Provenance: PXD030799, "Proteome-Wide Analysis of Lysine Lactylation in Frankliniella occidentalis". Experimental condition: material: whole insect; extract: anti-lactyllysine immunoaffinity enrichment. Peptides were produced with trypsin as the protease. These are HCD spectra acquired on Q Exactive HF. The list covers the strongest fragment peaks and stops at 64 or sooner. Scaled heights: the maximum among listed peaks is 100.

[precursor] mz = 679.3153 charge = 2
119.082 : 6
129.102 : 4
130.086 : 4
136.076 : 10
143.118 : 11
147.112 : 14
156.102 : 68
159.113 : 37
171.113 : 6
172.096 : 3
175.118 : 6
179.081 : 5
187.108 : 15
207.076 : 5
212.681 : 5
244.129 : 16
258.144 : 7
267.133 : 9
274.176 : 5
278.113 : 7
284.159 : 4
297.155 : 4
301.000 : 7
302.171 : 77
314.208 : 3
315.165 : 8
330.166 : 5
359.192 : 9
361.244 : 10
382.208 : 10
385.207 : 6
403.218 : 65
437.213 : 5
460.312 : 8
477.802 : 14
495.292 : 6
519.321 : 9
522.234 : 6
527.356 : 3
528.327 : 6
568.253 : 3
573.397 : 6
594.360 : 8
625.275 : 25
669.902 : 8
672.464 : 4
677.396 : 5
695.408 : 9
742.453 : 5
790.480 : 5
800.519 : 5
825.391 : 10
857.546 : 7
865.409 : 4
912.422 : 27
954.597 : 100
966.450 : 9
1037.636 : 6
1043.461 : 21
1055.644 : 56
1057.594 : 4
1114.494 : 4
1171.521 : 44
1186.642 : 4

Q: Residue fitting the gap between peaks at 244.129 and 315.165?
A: The two peaks differ by 71.036; this matches alanine (A), residue mass 71.037.

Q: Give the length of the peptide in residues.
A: 12 residues long.

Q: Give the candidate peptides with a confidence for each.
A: SVGAMSK[+72.0211]GMFDR
ID confidence: 0.90
Other possibilities: none in contention

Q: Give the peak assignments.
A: 1171.521 [y10] | 159.113 [a2] | 912.422 [y7] | 625.275 [y5] | 1043.461 [y8] | 244.129 [b3] | 187.108 [b2] | 825.391 [y6] | 315.165 [b4] | 522.234 [y8(2+)] | 175.118 [y1] | 437.213 [y3] | 1114.494 [y9] | 297.155 [b4-H2O] | 568.253 [y4]

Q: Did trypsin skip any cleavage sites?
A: No missed cleavages.

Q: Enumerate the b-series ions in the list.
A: b2, b3 and b4.

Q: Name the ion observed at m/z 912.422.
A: m/z 912.422 is y7: the last 7 residues (SKGMFDR), charge 1+.